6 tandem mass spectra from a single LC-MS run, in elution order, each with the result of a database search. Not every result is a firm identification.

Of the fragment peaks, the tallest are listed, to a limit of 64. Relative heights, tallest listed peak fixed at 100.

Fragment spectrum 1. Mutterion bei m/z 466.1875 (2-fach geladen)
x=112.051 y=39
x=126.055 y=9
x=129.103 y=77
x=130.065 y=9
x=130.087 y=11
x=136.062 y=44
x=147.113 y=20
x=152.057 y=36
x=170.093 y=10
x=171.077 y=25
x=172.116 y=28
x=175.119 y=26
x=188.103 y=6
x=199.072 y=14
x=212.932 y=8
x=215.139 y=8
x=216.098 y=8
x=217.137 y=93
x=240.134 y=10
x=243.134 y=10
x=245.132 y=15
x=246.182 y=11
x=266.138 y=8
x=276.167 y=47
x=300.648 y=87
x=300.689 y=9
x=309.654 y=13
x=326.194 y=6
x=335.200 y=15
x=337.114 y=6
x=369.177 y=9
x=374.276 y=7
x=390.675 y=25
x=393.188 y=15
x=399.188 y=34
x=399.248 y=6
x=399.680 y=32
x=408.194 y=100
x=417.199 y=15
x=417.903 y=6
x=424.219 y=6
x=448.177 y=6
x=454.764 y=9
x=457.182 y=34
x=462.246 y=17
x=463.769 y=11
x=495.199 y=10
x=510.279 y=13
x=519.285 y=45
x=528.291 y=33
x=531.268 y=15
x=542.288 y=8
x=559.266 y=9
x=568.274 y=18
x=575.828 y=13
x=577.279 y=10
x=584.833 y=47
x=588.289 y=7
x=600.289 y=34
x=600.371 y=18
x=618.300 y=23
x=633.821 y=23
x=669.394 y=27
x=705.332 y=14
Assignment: QSSS[+79.9663]WTR, probable
Molecular formula: C35H55N12O16P | Backbone bonds with an ion: 4 of 6 | From protein: Bcl2-associated agonist of cell death (BAD, Q92934) | Observed mass: 930.360 Da
Ion assignments: 175.119 = y1, 188.103 = a2, 199.072 = b2-NH3, 216.098 = b2, 266.138 = y4-H3PO4^2, 276.167 = y2, 309.654 = y5-H3PO4^2, 417.199 = p-H3PO4^2, 457.182 = p-H2O^2, 462.246 = y3, 531.268 = y4-H3PO4, 618.300 = y5-H3PO4, 705.332 = y6-H3PO4

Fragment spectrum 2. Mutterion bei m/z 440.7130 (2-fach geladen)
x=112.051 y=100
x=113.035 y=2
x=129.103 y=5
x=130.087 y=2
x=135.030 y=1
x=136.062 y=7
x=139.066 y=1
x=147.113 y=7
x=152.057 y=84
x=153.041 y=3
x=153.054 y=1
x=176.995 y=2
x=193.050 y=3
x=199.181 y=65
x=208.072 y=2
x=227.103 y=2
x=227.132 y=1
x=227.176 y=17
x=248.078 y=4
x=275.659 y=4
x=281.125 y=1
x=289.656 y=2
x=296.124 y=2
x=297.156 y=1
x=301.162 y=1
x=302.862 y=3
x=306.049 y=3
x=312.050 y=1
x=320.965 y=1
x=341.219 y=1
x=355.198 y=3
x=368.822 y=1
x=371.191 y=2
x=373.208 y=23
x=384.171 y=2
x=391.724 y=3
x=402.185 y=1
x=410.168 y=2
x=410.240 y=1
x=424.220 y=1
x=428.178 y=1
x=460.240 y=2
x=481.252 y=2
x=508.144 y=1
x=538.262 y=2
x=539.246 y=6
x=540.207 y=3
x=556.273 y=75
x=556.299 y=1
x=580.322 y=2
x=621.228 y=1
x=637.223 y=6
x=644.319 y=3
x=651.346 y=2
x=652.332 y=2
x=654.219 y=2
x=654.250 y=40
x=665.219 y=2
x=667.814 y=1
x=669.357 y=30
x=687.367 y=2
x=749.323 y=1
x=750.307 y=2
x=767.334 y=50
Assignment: LLAGPS[+79.9663]DK, outside chance or LLGEGS[+79.9663]PK, outside chance
Observed mass: 879.411 Da
Ion assignments (best match): 129.103 = y1-H2O, 130.087 = y1-NH3, 147.113 = y1, 199.181 = a2, 227.176 = b2, 384.171 = y7^2, 391.724 = p-H3PO4^2, 556.273 = y6-H3PO4, 637.223 = y6-NH3, 654.250 = y6, 669.357 = y7-H3PO4, 749.323 = y7-H2O, 750.307 = y7-NH3, 767.334 = y7

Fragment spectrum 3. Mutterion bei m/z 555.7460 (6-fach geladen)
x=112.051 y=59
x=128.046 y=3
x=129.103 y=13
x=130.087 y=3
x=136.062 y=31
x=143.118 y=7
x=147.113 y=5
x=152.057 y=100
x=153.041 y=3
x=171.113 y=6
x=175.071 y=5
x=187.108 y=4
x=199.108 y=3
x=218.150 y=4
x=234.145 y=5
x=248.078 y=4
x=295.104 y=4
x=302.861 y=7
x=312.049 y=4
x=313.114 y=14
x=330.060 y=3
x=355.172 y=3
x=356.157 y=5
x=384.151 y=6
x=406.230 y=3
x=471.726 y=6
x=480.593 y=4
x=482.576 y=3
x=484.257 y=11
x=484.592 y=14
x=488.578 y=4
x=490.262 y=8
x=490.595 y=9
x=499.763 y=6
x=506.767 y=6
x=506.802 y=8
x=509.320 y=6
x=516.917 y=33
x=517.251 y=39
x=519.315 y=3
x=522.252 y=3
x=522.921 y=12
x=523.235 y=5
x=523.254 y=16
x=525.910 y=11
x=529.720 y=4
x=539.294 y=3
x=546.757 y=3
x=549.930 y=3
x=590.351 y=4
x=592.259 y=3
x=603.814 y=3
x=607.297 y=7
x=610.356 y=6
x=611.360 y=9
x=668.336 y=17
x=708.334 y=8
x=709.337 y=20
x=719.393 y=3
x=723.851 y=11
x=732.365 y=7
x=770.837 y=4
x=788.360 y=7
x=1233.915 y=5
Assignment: no confident match
Observed mass: 3328.432 Da

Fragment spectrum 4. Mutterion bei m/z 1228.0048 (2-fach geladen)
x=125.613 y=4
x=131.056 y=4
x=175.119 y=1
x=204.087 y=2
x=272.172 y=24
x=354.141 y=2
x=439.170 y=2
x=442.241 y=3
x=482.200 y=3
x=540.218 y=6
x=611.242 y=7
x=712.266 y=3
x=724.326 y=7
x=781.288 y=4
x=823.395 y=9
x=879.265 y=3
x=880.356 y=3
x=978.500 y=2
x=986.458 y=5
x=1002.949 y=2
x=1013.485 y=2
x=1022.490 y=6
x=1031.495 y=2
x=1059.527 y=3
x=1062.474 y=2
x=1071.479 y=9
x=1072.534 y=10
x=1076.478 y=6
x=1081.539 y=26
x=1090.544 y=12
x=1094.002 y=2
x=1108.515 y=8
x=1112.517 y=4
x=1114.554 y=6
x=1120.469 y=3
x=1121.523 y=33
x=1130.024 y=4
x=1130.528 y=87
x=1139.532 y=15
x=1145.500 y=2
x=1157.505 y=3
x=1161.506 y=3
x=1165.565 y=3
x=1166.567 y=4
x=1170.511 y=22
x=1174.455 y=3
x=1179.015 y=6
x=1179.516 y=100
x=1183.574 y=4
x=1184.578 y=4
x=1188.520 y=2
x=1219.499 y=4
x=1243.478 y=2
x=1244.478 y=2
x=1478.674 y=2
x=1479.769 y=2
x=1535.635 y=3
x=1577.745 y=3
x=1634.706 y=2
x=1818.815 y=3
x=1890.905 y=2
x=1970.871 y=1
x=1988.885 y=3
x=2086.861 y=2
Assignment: not identified
Observed mass: 2453.995 Da

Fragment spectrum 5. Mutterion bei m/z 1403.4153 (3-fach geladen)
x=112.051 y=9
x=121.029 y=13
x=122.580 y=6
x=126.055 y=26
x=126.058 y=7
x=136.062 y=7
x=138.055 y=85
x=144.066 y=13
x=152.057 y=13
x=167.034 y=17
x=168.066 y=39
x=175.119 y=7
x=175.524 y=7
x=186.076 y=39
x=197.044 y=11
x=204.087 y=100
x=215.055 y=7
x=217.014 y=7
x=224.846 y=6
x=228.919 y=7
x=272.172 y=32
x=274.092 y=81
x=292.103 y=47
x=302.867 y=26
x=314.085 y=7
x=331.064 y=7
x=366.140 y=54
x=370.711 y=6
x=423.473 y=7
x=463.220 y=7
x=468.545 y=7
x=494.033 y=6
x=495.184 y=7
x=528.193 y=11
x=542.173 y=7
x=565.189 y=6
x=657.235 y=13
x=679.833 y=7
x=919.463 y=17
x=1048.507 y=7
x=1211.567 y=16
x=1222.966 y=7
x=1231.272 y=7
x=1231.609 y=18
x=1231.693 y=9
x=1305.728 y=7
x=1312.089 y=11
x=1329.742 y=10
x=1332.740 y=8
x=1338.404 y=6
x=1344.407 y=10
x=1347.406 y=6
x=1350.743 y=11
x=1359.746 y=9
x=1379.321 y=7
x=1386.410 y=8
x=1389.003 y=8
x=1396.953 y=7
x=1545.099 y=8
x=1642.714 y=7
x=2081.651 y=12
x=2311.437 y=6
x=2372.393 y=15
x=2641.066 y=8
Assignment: not identified
Observed mass: 4207.224 Da

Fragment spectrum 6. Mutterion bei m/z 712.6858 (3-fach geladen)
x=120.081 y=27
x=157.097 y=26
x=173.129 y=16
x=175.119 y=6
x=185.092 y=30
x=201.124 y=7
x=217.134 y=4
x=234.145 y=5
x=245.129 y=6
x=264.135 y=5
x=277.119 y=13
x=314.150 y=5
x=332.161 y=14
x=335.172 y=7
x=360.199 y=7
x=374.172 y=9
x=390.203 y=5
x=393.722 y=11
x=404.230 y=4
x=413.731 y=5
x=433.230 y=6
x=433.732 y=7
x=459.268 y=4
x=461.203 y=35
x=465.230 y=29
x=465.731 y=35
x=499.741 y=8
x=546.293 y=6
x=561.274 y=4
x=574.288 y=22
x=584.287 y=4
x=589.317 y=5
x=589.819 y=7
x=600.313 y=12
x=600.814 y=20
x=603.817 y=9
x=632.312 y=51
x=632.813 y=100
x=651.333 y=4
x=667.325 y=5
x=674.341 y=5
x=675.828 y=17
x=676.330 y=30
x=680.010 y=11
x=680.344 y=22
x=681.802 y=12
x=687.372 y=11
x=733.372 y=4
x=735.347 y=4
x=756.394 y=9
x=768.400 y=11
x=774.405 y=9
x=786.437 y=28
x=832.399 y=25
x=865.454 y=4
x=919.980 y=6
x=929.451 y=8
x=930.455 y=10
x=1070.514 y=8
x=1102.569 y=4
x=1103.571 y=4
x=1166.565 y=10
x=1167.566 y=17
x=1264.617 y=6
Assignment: unknown
Observed mass: 2135.036 Da

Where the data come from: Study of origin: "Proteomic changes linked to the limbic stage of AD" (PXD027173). Sample origin: Homo sapiens. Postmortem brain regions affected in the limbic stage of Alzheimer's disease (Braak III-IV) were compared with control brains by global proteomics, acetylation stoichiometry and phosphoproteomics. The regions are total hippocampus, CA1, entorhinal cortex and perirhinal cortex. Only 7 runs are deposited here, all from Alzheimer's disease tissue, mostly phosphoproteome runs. Experimental condition: material: brain tissue, entorhinal cortex; clinical group: Alzheimer's disease (Braak stage III-IV); extract: Fe(III)-IMAC phosphopeptide enrichment. Protease used: trypsin. Instrument used: Q Exactive HF. Fragmentation used: HCD.